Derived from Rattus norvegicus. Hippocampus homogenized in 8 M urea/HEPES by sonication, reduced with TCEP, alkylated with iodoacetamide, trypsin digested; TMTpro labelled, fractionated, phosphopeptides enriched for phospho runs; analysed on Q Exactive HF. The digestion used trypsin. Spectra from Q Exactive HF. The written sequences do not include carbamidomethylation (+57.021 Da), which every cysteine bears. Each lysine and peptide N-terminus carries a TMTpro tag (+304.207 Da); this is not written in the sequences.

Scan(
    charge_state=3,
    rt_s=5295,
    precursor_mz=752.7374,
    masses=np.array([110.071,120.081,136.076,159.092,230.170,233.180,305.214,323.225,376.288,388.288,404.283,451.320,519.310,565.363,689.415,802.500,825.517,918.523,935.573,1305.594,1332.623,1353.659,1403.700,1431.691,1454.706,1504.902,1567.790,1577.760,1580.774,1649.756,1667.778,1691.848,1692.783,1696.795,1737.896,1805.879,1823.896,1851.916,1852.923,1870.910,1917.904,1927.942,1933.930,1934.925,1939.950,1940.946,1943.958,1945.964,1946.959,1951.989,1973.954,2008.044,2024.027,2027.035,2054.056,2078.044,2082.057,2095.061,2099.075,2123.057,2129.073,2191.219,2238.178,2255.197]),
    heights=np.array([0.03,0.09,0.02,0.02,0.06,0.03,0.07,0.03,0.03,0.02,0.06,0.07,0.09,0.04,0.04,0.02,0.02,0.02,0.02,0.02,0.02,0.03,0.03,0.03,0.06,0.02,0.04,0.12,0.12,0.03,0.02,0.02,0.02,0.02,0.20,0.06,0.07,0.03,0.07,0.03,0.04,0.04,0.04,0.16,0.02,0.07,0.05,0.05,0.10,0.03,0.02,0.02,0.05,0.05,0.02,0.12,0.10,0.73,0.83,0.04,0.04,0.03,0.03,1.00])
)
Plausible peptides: none found